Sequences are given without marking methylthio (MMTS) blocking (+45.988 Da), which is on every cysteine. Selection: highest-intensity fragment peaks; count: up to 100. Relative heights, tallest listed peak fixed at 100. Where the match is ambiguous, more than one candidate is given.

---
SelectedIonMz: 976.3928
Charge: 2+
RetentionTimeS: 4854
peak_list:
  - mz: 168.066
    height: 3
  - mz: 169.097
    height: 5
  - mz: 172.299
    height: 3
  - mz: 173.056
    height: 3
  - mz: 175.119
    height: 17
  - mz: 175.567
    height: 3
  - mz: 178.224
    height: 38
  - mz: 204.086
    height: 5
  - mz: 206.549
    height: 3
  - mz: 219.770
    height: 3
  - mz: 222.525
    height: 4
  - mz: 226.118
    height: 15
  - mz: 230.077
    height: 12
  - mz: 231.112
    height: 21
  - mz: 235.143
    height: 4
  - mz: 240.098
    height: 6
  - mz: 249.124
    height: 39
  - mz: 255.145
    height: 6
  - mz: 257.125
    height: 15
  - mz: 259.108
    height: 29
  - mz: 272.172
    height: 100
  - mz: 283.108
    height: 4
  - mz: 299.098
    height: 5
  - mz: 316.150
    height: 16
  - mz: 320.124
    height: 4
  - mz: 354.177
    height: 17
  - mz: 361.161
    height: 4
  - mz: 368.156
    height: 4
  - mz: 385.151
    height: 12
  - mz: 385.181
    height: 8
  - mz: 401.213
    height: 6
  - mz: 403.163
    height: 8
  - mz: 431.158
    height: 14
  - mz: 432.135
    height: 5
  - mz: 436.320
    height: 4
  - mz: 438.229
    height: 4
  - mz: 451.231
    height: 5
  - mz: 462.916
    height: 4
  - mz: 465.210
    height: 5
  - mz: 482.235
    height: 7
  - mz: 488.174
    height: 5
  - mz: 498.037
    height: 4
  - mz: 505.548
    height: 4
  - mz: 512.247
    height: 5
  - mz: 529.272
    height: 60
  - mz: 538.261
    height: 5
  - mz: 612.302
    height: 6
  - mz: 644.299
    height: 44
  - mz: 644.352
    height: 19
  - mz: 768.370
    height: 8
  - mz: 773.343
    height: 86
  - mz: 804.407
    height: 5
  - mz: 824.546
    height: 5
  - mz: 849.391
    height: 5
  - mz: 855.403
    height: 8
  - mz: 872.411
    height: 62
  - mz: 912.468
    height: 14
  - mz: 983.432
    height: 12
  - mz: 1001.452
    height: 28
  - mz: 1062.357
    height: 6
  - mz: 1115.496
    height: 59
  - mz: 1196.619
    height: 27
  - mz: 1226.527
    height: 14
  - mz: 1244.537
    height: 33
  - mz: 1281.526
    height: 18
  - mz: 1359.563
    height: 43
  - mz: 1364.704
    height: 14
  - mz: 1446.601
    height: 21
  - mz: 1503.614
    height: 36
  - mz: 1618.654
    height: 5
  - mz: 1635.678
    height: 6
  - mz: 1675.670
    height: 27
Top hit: EFGDGSDENEVEDQEPR
Conf.: high
Calculated monoisotopic mass: 1950.7715 Da
Bonds covered: 15 of 16
Species: Mus musculus
Precursor neutral mass: 1950.771 Da
Peak annotations: [(272.172, "y2+"), (773.343, "y6+"), (872.411, "y7+"), (529.272, "y4+"), (1115.496, "y9+"), (644.299, "y5+"), (1359.563, "y11+"), (249.124, "a2+"), (1503.614, "y13+"), (1244.537, "y10+"), (259.108, "b2-H2O+"), (1001.452, "y8+"), (1675.670, "y15+"), (1446.601, "y12+"), (175.119, "y1+"), (1226.527, "y10-H2O+"), (431.158, "b4-H2O+"), (230.077, "internal-GDG"), (401.213, "y3+"), (1062.357, "b10-H2O+"), (255.145, "y2-NH3+"), (1618.654, "y14+"), (488.174, "b5-H2O+"), (512.247, "y4-NH3+"), (320.124, "internal-FGD"), (173.056, "internal-GD")]

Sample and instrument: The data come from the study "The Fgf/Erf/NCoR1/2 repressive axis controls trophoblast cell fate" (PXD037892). The sample was prepared from Mus musculus. The sample: strain: TSGFP trophoblast stem cell line; material: trophoblast stem cells; genotype: Tbl1x-3xFlag overexpression; treatment: PD0325901; dose: 3 µM; extract: anti-FLAG co-immunoprecipitation of nuclear extract, on-bead digest; method: Orbitrap Fusion Lumos. The protease used was trypsin. How were the ions fragmented? By HCD.